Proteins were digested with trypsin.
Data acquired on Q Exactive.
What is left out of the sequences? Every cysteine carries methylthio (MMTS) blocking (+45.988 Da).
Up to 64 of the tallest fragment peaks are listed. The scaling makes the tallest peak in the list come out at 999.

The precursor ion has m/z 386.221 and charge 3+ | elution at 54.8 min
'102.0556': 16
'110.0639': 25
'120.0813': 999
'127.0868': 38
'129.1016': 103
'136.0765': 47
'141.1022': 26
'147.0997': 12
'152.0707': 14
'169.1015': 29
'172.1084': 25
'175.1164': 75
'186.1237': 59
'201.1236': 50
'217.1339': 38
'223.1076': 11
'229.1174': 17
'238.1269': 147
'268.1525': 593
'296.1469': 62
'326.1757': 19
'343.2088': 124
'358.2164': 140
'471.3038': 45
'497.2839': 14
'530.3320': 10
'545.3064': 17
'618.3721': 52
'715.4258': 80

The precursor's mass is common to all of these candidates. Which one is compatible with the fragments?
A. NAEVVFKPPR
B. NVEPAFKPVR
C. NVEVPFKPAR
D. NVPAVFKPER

Answer: C

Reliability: high, 99%
Assigned peaks: imm E at 102.0556, imm F at 120.0813, y3(2+) at 172.1084, y1 at 175.1164, a2 at 186.1237, internal VE-CO at 201.1236, internal VE at 229.1174, y3 at 343.2088, y6(2+) at 358.2164, y4 at 471.3038, y5 at 618.3721, y6 at 715.4258